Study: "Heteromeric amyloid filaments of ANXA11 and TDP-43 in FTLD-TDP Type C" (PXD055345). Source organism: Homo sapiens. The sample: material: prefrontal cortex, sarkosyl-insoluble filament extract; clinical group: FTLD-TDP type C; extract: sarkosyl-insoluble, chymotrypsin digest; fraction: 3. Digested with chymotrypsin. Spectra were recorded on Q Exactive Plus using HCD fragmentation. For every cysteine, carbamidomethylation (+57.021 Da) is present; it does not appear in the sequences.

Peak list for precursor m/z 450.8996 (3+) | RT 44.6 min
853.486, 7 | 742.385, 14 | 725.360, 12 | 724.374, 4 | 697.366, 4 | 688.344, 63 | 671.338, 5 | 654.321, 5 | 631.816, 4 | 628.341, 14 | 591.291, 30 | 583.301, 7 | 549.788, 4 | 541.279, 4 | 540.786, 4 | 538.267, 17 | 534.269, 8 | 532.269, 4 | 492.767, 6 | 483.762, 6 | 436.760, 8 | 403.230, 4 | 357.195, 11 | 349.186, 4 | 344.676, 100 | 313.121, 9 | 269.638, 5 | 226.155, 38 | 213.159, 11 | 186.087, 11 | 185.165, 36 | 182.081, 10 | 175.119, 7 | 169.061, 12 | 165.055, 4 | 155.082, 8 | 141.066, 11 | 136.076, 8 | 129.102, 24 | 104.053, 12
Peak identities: 104.053 = imm M, 136.076 = imm Y, 169.061 = b2-NH3, 182.081 = y1, 186.087 = b2, 269.638 = y4++, 313.121 = y2, 357.195 = int PKM, 538.267 = y4, 583.301 = y10++, 631.816 = y11-NH3++, 654.321 = b6-NH3, 671.338 = b6, 724.374 = b7-H2O, 725.360 = b7-NH3, 742.385 = b7
Putative peptide: ANTLRDAAPKMY
Match confidence: almost certain, 99%
Modifications: none
Cleavages seen: 6 of 11
From protein: Solute carrier family 25 member 3 (SLC25A3, Q00325)
Location: 197-208
Organism: Homo sapiens
Observed mass: 1349.677 Da